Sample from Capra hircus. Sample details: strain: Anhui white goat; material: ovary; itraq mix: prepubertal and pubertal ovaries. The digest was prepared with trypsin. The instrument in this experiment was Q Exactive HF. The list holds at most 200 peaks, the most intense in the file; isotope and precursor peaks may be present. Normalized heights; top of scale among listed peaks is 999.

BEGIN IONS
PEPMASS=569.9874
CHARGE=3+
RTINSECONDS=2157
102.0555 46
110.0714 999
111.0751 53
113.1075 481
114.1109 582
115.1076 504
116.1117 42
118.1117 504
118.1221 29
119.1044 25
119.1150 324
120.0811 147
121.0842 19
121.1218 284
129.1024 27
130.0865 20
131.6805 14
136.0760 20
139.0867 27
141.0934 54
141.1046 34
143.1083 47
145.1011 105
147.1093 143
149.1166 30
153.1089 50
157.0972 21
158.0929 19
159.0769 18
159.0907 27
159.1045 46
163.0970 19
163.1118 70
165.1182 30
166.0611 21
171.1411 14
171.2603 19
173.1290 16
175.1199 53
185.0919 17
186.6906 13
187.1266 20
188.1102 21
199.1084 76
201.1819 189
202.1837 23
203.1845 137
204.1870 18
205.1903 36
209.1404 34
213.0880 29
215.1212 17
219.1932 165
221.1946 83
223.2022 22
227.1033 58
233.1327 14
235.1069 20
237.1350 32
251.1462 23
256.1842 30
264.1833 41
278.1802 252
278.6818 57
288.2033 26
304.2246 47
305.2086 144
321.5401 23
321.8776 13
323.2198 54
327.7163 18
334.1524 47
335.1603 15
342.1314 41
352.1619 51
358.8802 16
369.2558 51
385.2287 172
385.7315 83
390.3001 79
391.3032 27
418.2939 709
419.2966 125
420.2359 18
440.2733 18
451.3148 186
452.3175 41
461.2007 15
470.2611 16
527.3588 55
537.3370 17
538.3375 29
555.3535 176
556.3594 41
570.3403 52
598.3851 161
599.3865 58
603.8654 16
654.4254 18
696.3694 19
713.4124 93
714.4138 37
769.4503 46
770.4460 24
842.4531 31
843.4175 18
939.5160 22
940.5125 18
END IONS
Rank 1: (itraq8)-LHVDPEN(deam)FK(itraq8) (prob. 99%)
Modifications: an iTRAQ 8-plex tag on the N-terminus, deamidation on N7 and an iTRAQ 8-plex tag on K9
Elemental formula: C64[13C]14H122N18[15N]2O22
Monoisotopic mass: 1706.9453 Da
Intensity explained: 72%
Bond coverage: 8 of 8
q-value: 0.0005
Neutral mass: 1706.940 Da
Residues the ladder does not order: none
Interpreted peaks:
- immonium E, 102.0555
- immonium H, 110.0714
- immonium H isotope, 111.0751
- reporter, 113.1075
- reporter, 114.1109
- reporter, 115.1076
- reporter, 116.1117
- reporter, 118.1117
- reporter, 118.1221
- reporter, 119.1044
- reporter, 119.1150
- reporter, 121.1218
- int. DP-28, 185.0919
- int. PE-28, 199.1084
- int. HV-28, 209.1404
- int. DP, 213.0880
- int. PE, 227.1033
- int. HV, 237.1350
- b2(2+), 278.1802
- b2(2+) isotope, 278.6818
- b3(2+), 327.7163
- int. DPE, 342.1314
- int. HVD, 352.1619
- b4(2+), 385.2287
- b4(2+) isotope, 385.7315
- a1, 390.3001
- a1 isotope, 391.3032
- b1, 418.2939
- b1 isotope, 419.2966
- y1, 451.3148
- y1 isotope, 452.3175
- y5(2+), 470.2611
- a2, 527.3588
- b2-18, 537.3370
- b2, 555.3535
- b2 isotope, 556.3594
- y2, 598.3851
- y2 isotope, 599.3865
- b3, 654.4254
- y3, 713.4124
- y3 isotope, 714.4138
- b4, 769.4503
- y4, 842.4531
- y5, 939.5160
- y5 isotope, 940.5125